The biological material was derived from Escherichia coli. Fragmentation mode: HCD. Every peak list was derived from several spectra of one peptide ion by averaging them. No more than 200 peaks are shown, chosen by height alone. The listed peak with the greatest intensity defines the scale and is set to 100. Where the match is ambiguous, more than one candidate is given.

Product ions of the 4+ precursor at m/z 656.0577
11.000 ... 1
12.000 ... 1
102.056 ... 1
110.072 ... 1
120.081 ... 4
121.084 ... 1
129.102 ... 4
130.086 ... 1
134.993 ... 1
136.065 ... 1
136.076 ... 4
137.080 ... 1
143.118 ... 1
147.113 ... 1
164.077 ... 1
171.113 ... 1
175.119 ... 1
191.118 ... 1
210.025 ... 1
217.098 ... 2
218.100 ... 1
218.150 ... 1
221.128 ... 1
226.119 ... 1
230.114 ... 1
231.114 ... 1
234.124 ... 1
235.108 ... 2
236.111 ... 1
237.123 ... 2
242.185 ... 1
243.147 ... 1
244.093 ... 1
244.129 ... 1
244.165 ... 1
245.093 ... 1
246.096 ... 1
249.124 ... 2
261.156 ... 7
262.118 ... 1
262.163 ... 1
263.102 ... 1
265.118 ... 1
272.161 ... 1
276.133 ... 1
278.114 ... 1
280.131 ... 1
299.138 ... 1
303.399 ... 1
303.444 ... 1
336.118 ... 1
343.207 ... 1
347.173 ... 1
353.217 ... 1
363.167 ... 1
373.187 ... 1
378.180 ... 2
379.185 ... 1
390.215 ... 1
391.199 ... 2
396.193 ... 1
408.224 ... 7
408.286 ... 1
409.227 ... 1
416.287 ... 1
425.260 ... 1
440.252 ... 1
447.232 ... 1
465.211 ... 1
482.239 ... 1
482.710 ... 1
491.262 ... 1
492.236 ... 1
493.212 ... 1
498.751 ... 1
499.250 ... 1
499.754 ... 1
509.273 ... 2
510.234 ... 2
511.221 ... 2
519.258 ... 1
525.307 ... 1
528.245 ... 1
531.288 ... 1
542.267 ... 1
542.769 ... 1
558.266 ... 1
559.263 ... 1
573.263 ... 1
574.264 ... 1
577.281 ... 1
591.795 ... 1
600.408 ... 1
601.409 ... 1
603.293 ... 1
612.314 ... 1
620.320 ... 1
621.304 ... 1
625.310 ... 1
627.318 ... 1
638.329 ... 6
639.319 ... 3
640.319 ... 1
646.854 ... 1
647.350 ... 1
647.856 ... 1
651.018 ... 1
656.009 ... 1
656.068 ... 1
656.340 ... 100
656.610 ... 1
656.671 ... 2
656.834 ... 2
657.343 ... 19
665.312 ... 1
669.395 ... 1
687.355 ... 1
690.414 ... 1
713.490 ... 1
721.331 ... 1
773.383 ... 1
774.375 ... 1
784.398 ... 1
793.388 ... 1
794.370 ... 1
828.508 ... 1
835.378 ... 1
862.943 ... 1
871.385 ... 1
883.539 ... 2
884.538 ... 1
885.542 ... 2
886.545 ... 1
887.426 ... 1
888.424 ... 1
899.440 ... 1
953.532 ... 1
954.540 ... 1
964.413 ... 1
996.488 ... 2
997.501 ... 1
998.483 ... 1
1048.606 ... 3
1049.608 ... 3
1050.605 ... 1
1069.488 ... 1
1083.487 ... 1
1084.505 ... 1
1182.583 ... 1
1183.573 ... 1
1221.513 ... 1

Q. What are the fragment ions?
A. [(102.056, "imm. E"), (110.072, "imm. H"), (120.081, "imm. F"), (121.084, "imm. F isotope"), (136.076, "imm. Y"), (137.080, "imm. Y isotope"), (175.119, "y1"), (276.133, "GAF internal"), (347.173, "GAFA internal"), (425.260, "y3"), (482.710, "b8²⁺"), (498.751, "y8²⁺"), (499.250, "y8²⁺ isotope"), (499.754, "y8²⁺ 2nd isotope"), (542.267, "y9²⁺"), (542.769, "y9²⁺ isotope"), (558.266, "b5"), (559.263, "b5 isotope"), (591.795, "y10²⁺"), (627.318, "y11²⁺"), (669.395, "y5"), (721.331, "b6"), (784.398, "y6"), (835.378, "b7"), (899.440, "y7"), (964.413, "b8"), (996.488, "y8"), (997.501, "y8 isotope"), (1182.583, "y10"), (1183.573, "y10 isotope"), (1221.513, "b11")]

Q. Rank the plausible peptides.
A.
- HTYGVYNEEGAFAVSPDDMIHIR, firm, 99%